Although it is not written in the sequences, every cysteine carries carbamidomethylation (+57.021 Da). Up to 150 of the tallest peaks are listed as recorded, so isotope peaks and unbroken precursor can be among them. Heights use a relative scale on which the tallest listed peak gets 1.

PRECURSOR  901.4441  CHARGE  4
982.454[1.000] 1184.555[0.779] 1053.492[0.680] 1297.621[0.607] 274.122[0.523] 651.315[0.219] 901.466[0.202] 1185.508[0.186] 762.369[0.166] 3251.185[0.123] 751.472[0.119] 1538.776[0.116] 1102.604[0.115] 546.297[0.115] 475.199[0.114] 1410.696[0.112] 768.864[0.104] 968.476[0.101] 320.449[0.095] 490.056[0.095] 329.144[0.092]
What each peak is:
m/z 546.297: y5
m/z 762.369: y7
m/z 982.454: y9
m/z 1053.492: y10
m/z 1184.555: y11
m/z 1297.621: y12
m/z 1410.696: y13
m/z 1538.776: y14
m/z 274.122: b2
m/z 475.199: b4
m/z 651.315: PYYVQ internal
Peptide candidates:
* LCSNILFNNRYFPYYVQIIMAGYTDKEGGR (0.90)
Modified residues: only the fixed ones; Molecular formula: C164H244N42O46S2; Calculated monoisotopic mass: 3601.7486 Da; Mass error: -0.4 ppm; Matched intensity: 78%; Protein: Proteasome subunit beta (psmB2, A0A060HI51); Location: 101-130; Taxon: Nitrososphaera viennensis; Order not fixed by the main ion series: L1-C2, S3-N4, I5-V16, G22-Y23, T24-D25, K26-R30

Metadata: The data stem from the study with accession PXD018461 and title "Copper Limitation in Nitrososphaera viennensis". organism=Nitrososphaera viennensis EN76. Sample details: strain: EN76; material: cells; treatment: copper limitation (TETA chelator); time: 13 days; extract: TRIzol protein extract. Cleaved with trypsin. Data were collected on Q Exactive Plus. Fragment m/z values are singly charged equivalents where a charge could be assigned, and as recorded otherwise.